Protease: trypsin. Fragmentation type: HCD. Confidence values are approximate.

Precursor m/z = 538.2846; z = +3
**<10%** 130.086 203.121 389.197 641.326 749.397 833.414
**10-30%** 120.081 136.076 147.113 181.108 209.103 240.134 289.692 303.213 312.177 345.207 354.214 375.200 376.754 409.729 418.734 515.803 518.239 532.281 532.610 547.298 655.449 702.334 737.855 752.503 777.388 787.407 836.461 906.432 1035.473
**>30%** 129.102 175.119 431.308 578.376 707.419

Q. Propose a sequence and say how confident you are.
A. KRFDTEEEFKKR (confident)

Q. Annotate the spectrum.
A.
175.12 → y1
303.21 → y2
431.31 → y3
578.38 → y4
289.69 → y4++
707.42 → y5
354.21 → y5++
836.46 → y6
418.73 → y6++
547.30 → b4
777.39 → b6
389.20 → b6++
906.43 → b7
1035.47 → b8
518.24 → b8++
345.21 → y5-H2O++
409.73 → y6-H2O++
749.40 → a6
532.28 → precursor-H2O+++
532.61 → precursor-NH3+++
120.08 → immonium F

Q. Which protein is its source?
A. Arginine--tRNA ligase, cytoplasmic (RARS1, P54136), residues 278 to 289.

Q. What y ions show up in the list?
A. y1, y2, y3, y4, y5 and y6.

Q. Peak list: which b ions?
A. b4, b6, b7 and b8.

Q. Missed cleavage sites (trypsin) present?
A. Missed after K1, R2, K10 and K11; count 4.